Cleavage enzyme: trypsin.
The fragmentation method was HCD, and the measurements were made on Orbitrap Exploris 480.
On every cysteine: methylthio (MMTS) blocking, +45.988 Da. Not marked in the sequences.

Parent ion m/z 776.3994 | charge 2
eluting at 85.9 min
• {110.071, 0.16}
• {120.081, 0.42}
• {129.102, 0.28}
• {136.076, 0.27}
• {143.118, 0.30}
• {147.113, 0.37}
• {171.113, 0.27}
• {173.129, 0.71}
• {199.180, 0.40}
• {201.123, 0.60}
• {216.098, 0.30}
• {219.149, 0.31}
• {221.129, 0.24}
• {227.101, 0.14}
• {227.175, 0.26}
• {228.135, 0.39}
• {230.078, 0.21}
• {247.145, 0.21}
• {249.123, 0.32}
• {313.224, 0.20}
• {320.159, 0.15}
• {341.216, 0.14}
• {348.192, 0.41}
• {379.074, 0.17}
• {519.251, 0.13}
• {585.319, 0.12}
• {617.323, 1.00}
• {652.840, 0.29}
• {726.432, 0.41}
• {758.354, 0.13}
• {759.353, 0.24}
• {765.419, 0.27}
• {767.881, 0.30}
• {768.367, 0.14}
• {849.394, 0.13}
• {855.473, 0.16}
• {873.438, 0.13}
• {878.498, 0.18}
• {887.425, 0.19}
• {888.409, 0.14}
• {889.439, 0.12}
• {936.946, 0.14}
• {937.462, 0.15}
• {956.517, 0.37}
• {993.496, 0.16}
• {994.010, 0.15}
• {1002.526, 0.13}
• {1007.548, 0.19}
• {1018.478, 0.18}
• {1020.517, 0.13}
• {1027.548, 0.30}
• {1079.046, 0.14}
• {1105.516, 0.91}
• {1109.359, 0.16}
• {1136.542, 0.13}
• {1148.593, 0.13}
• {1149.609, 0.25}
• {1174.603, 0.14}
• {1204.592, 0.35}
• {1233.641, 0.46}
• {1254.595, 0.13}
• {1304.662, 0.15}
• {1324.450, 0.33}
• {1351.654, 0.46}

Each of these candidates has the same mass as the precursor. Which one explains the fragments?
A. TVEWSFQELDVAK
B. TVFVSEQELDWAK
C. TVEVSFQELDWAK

(B)
A count of matched b and y ions gives 3 for A, 9 for B and 5 for C.

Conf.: fairly high
Fragment annotation: 120.081 (imm. F), 129.102 (y1-H2O), 147.113 (y1), 173.129 (a2), 201.123 (b2), 348.192 (b3), 519.251 (y4), 767.881 (precursor-NH3²⁺), 889.439 (y7), 1018.478 (y8), 1105.516 (y9), 1204.592 (y10), 1351.654 (y11)
Probable co-eluting peptide: DNCFATEGPNLVAR, charge 2, m/z 776.85; its peaks: 230.078 (b2), 379.074 (b3), 855.473 (y8), 956.517 (y9), 1027.548 (y10)